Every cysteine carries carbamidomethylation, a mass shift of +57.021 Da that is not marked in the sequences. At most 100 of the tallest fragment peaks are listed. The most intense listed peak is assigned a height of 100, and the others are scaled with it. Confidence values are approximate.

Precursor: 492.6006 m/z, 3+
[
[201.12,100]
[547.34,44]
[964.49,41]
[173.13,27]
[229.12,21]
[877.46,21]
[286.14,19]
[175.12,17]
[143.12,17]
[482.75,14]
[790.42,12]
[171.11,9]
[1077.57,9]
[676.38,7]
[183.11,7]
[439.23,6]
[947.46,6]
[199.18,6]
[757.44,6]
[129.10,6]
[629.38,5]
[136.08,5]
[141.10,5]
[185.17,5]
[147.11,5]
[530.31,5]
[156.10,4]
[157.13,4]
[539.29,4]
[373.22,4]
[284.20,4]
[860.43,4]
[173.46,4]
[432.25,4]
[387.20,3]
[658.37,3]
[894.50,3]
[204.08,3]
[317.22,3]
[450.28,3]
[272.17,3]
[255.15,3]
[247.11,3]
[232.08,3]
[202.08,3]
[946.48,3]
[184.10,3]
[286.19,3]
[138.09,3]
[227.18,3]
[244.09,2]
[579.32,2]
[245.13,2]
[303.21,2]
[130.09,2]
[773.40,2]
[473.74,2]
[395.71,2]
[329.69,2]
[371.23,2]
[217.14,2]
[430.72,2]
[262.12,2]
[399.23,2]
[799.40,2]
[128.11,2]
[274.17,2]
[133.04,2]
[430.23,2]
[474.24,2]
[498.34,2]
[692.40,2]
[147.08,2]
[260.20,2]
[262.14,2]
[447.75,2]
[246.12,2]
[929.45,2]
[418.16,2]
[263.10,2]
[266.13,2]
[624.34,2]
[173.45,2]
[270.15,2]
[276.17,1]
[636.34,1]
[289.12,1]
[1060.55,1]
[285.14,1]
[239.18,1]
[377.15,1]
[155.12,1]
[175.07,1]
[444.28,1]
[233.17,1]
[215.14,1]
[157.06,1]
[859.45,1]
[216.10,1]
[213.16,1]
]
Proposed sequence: DLGLLSSNEPFKR [99%]
Elemental formula: C65H106N18O21; Monoisotopic mass: 1474.7780 Da; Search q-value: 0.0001; Source protein: Leucine--tRNA ligase (leuS, Q8RIQ3); Protein positions: 552-564
Matched peaks: y1 +R (175.12) | y2 +K (303.21) | y3 +F (450.28) | y4 +P (547.34) | y4^2+ (274.17) | y5 +E (676.38) | y6 +N (790.42) | y6^2+ (395.71) | y7 +S (877.46) | y7^2+ (439.23) | y8 +S (964.49) | y8^2+ (482.75) | y9 +L (1077.57) | y9^2+ (539.29) | y11^2+ +GL (624.34) | b2 +DL (229.12) | b3 +G (286.14) | b4 +L (399.23) | y2-17 (286.19) | y4-17 (530.31) | y5-18 (658.37) | y5-18^2+ (329.69) | y6-17 (773.40) | y6-17^2+ (387.20) | y7-18 (859.45) | y7-17 (860.43) | y7-17^2+ (430.72) | y8-18 (946.48) | y8-17 (947.46) | y8-18^2+ (473.74) | y8-17^2+ (474.24) | y9-17 (1060.55) | a2 (201.12) | a4 (371.23) | internal LG-28 (143.12) | internal SS-28 (147.08) | internal SS-18 (157.06) | internal LG (171.11) | internal SS (175.07) | internal LL-28 (199.18) | internal SN (202.08) | internal NE-28 (216.10) | internal PF-28 (217.14) | internal LL (227.18) | internal NE (244.09) | internal PF (245.13) | internal FK (276.17) | internal LGL (284.20) | internal SSN (289.12) | internal PFK (373.22) | internal SSNE (418.16)

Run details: This one is from Fusobacterium nucleatum subsp. nucleatum ATCC 23726. Gel band excision with in-gel trypsin digestion, or reduction/alkylation, acetone precipitation, Lys-C/trypsin digestion of total protein; nanoLC-MS/MS on Orbitrap Fusion ETD with EASY-nLC 1000; MaxQuant label-free quantification. Sample conditions: strain: ATCC 23726; material: cells; genome: NZ_CP028109.1. Digested with trypsin. Instrument: Orbitrap Fusion, HCD.